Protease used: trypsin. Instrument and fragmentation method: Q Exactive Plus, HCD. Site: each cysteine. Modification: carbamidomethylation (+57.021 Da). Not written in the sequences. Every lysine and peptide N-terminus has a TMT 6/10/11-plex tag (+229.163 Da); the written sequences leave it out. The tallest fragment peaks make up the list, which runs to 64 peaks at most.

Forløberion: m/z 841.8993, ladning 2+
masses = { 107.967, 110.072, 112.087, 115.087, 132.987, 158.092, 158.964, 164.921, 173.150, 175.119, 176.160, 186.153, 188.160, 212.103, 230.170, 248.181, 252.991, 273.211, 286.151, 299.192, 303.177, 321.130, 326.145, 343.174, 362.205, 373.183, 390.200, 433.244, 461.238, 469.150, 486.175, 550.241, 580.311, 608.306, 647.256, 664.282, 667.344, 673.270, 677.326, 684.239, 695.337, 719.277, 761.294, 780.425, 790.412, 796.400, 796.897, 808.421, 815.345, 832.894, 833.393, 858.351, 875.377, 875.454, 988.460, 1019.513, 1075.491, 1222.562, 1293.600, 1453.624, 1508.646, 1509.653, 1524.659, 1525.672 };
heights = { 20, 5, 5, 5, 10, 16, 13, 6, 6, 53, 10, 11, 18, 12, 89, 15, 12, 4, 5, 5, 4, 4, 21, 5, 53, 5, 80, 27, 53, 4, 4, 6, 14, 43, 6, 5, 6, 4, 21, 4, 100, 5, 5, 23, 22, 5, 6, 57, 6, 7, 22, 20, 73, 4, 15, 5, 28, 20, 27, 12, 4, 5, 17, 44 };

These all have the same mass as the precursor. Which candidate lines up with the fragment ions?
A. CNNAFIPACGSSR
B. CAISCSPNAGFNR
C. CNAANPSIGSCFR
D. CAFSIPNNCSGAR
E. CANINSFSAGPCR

D fits best. Matched b and y ions per candidate: 3 for A, 5 for B, 3 for C, 15 for D and 5 for E.

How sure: firm, 99%
Explained peaks:
ion	m/z
Imm-R-NH3	112.09
y1-NH3	158.09
y1	175.12
int(PN)	212.10
intact tag	230.17
y3-NH3	286.15
y3	303.18
int(PNN)	326.15
a1	362.21
y4-NH3	373.18
b1	390.20
a2	433.24
b2	461.24
int(PNNC)	486.18
y5	550.24
a3	580.31
b3	608.31
y6-NH3	647.26
y6	664.28
a4	667.34
b4-H2O	677.33
b4	695.34
y7-NH3	761.29
a5	780.43
b5-H2O	790.41
b5	808.42
precursor-H2O 2+	832.89
precursor-NH3 2+	833.39
y8-NH3	858.35
y8	875.38
y9	988.46
b7	1019.51
y10	1075.49
y11	1222.56
b9	1293.60